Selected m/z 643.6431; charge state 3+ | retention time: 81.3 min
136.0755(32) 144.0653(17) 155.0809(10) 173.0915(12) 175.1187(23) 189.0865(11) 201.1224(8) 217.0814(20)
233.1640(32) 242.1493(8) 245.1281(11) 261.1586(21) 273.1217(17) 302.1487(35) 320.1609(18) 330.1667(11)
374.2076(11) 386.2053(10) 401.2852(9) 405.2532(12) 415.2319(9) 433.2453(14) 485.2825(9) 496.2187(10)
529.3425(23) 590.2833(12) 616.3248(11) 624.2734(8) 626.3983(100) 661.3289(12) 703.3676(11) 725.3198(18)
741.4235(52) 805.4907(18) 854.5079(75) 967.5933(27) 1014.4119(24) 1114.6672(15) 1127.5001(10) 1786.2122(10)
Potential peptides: {"SELLM(ox)IIQMETQSSM(ox)R": "firm, 99%"}
Formula: C78H137N21O29S3 | Monoisotopic mass: 1927.9053 Da | Share of listed intensity explained: 17% | Backbone bonds with an ion: 8 of 15 | Source protein: Importin-5 (IPO5, O00410) | Residues: 91-106 | Organism: Homo sapiens | Precursor neutral mass: 1927.907 Da | Order taken from the database: S1-E2, L4-M5, I7-E10, S13-M15
Peak assignments:
y1+	175.1187
y4+	496.2187
y5+	624.2734
y6+	725.3198
b2+	217.0814
b3+	330.1667
b5+	590.2833
b6+	703.3676
y6-CH4SO+	661.3289
a2+	189.0865

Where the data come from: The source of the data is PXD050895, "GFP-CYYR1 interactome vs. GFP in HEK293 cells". The material is from Homo sapiens. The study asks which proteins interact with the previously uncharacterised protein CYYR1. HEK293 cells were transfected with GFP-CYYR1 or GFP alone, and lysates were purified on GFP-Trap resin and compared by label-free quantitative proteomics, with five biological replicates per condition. The sample: strain: HEK293; material: cell lysate; extract: GFP-Trap affinity pull-down. Proteins were cut into peptides with trypsin. Spectra were acquired by HCD fragmentation; the instrument was Q Exactive HF-X.